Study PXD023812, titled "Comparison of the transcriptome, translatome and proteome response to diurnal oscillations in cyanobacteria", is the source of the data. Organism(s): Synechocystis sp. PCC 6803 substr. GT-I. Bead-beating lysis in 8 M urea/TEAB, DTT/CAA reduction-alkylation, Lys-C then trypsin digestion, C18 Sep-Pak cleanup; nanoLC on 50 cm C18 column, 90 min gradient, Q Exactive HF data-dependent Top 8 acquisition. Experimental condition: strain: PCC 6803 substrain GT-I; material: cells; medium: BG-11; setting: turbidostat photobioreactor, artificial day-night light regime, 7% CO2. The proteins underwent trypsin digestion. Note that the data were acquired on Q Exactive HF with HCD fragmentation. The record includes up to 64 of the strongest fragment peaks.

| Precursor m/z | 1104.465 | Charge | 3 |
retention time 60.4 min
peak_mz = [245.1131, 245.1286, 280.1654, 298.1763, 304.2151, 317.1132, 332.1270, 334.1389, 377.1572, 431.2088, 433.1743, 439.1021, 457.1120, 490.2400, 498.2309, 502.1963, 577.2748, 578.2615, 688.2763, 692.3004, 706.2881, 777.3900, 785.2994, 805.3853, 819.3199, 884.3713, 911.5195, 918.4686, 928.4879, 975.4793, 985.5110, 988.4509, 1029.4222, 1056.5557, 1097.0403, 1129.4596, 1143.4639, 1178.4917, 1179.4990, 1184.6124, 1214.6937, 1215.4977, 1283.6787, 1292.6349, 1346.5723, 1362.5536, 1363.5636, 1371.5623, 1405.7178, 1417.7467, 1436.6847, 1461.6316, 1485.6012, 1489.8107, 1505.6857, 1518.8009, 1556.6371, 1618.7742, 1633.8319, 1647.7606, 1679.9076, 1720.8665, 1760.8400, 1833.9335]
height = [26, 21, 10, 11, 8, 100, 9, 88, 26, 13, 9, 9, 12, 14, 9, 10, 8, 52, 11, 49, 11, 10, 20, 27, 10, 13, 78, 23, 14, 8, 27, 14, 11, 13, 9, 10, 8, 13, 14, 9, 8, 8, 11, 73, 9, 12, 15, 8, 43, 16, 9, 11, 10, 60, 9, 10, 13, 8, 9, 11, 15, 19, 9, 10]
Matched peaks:
334.1389 → y2 +WE
578.2615 → y4 +PF
692.3004 → y5 +N
1362.5536 → y11
1461.6316 → y12 +V
332.1270 → b3 +AEM
433.1743 → b4 +T
706.2881 → b6 +SW
1178.4917 → b10
1363.5636 → b12 +AN
502.1963 → b5-H2O
688.2763 → b6-H2O
819.3199 → b7-H2O
431.2088 → int(PFW)
1179.4990 → b10 M+1
Sequences that fit:
1. AEMTSWMNNLANNQNMVC[Carbamidomethyl]THGQSNPFWE | 90%
Backbone bonds with an ion: 10 of 27; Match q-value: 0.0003; Organism: Synechocystis sp.; Neutral mass: 3310.373 Da